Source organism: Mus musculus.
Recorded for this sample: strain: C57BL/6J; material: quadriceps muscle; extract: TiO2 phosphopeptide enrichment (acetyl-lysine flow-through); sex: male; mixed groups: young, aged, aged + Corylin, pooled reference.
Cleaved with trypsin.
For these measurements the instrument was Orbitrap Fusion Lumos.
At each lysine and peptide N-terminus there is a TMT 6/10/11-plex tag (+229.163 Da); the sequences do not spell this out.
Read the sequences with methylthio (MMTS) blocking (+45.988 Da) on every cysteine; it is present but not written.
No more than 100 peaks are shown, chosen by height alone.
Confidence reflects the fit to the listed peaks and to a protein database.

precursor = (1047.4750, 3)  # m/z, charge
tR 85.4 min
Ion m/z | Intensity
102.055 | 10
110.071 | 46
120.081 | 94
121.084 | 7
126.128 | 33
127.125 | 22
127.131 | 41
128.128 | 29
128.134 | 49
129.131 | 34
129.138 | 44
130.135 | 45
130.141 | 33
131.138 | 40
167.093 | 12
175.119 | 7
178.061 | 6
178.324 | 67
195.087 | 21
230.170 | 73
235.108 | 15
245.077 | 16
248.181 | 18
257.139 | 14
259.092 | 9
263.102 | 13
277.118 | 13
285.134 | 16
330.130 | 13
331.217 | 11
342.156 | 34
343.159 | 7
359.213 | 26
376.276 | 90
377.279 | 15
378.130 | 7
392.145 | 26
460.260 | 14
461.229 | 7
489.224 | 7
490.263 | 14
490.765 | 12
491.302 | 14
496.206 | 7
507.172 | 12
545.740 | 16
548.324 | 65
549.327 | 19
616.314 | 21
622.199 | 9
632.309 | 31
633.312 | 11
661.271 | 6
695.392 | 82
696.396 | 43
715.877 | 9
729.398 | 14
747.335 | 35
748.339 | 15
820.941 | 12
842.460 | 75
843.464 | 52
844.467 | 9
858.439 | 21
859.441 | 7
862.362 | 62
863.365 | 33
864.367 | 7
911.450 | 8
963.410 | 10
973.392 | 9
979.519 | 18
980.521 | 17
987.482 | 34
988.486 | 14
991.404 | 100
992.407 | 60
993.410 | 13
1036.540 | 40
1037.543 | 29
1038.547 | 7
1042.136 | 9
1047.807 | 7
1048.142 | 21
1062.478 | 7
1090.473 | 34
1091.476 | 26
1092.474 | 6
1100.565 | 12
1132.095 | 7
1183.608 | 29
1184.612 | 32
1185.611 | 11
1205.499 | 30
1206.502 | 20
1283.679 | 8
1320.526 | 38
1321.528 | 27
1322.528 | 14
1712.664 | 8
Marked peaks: 991.404 b7; 120.081 immonium F; 376.276 y1; 695.392 y4; 842.460 y5; 230.170 cleaved tag; 548.324 y3; 862.362 b6; 992.407 b7 isotope; 843.464 y5 isotope; 128.134 reporter ion; 110.071 immonium H; 130.135 reporter ion; 129.138 reporter ion; 696.396 y4 isotope; 127.131 reporter ion; 131.138 reporter ion; 1036.540 y7; 1320.526 b10; 747.335 b5; 342.156 int(FGH); 1090.473 b8; 129.131 reporter ion; 863.365 b6 isotope; 130.141 reporter ion; 126.128 reporter ion; 1184.612 y8 isotope; 632.309 b4; 1205.499 b9; 1037.543 y7 isotope; 128.128 reporter ion; 1183.608 y8; 1321.528 b10 isotope; 1091.476 b8 isotope; 359.213 b1; 392.145 int(DFE); 127.125 reporter ion; 195.087 int(GH); 1206.502 b9 isotope; 549.327 y3 isotope; 979.519 y6; 980.521 y6 isotope; 245.077 int(DE); 285.134 int(HF); 235.108 int(DF-CO); 377.279 y1 isotope; 748.339 b5 isotope; 257.139 int(HF-CO); 490.263 y6 2+; 491.302 y2; 1322.528 b10 2nd isotope; 460.260 b2; 993.410 b7 2nd isotope; 263.102 int(DF); 277.118 int(FE); 330.130 int(VDD); 507.172 int(DDFE); 490.765 y6 2+ isotope; 167.093 int(GH-CO); 1185.611 y8 2nd isotope; 633.312 b4 isotope; 331.217 a1; 102.055 immonium E; 963.410 a7; 973.392 b7-H2O; 844.467 y5 2nd isotope; 1038.547 y7 2nd isotope; 343.159 int(FGH) isotope; 1062.478 a8; 378.130 int(DDF); 864.367 b6 2nd isotope; 121.084 immonium F isotope; 489.224 int(FGHF); 1092.474 b8 2nd isotope
Matches: {"Q(deam)TGDDDEVDDFEDFVFGHFFGDK": "99%"}
PTMs: deamidation on Q1
Molecular formula: C136[13C]8H196N28[15N]2O49
Calculated monoisotopic mass: 3139.3977 Da
Precursor error: +1.8 ppm
Explained intensity: 85%
Bonds covered: 17 of 22
Protein: Pre-B-cell leukemia transcription factor-interacting protein 1 (Pbxip1, Q3TVI8)
Protein positions: 670-692
Measured neutral mass: 3139.403 Da